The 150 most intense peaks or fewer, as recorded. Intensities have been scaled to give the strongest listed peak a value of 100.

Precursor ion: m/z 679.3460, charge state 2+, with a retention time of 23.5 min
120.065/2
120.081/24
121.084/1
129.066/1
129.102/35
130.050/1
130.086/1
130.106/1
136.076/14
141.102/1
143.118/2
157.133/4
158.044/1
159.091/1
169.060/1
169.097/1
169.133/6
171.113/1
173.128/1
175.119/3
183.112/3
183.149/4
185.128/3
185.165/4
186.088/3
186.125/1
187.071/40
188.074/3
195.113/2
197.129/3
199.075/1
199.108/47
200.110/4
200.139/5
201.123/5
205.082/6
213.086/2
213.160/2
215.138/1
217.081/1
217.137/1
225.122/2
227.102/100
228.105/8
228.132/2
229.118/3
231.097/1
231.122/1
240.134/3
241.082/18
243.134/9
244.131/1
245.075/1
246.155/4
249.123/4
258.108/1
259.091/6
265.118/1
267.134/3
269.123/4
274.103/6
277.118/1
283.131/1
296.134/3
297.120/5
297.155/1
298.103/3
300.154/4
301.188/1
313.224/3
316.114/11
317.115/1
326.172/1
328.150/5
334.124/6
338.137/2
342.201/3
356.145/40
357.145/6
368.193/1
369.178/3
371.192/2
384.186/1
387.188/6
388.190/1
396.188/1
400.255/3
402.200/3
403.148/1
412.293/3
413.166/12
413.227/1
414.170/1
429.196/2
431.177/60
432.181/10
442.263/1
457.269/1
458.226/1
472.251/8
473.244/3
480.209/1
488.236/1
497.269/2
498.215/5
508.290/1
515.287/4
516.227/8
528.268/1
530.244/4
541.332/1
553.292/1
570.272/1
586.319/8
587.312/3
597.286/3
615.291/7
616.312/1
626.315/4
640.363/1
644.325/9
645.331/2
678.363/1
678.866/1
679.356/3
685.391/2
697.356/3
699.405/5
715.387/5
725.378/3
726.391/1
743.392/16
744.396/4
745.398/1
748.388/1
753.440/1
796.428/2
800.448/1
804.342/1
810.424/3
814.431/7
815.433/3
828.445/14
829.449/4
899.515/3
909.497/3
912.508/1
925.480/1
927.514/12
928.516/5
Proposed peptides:
1. IAKSGELEVPEEG (confidence 99%)
Calculated monoisotopic mass: 1356.6773 Da; Bonds covered: 9 of 12; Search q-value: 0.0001
Assignments: 157.133 a2, 185.128 b2, 187.071 y2-H2O, 188.074 y2-H2O isotope, 205.082 y2, 274.103 SGE internal, 300.154 GEL internal, 313.224 b3, 316.114 y3-H2O, 317.115 y3-H2O isotope, 326.172 EVP internal, 334.124 y3, 338.137 PEE-H2O internal, 342.201 LEV internal, 356.145 PEE internal, 357.145 PEE internal isotope, 387.188 SGEL internal, 388.190 SGEL internal isotope, 400.255 b4, 402.200 KSGE internal, 413.166 y4-H2O, 414.170 y4-H2O isotope, 429.196 GELE internal, 431.177 y4, 432.181 y4 isotope, 530.244 y5, 586.319 b6, 699.405 b7, 800.448 a8, 828.445 b8, 829.449 b8 isotope, 899.515 a9, 909.497 b9-H2O, 927.514 b9, 928.516 b9 isotope

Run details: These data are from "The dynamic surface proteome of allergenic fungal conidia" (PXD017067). Experimental condition: organism: Alternaria alternata; material: resting conidia. enzyme=trypsin. Note that the instrument was Q Exactive.